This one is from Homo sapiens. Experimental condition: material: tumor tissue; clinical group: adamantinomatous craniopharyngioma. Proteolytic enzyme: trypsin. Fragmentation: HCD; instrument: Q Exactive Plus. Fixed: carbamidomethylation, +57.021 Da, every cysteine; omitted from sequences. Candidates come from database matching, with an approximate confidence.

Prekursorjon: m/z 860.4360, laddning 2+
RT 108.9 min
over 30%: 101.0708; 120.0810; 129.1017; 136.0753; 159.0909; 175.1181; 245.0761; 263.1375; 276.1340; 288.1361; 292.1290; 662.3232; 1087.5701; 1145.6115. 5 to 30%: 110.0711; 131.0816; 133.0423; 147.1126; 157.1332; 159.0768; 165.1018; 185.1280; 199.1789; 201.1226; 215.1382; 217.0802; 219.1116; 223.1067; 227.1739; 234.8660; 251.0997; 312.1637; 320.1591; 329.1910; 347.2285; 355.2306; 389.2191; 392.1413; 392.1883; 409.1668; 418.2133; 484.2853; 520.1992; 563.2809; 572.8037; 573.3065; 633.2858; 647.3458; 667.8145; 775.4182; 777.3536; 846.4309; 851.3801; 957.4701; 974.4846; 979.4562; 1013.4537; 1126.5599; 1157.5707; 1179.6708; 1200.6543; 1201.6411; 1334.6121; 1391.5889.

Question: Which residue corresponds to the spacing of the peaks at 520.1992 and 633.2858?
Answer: Difference 113.0866, in line with leucine or isoleucine (L/I) (residue mass 113.0841).

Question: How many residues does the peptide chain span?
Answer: 14 residues.

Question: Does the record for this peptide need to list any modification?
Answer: No.

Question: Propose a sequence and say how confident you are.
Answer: {"DEFQLLQAQYHSLK": 0.99}

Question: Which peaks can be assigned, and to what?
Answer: 147.1126: y1, 347.2285: y3, 484.2853: y4, 647.3458: y5, 775.4182: y6, 846.4309: y7, 974.4846: y8, 1087.5701: y9, 1200.6543: y10, 245.0761: b2, 392.1413: b3, 520.1992: b4, 633.2858: b5, 129.1017: y1-H2O, 957.4701: y8-NH3, 217.0802: a2, 355.2306: QLL internal, 101.0708: immonium Q, 110.0711: immonium H, 120.0810: immonium F, 136.0753: immonium Y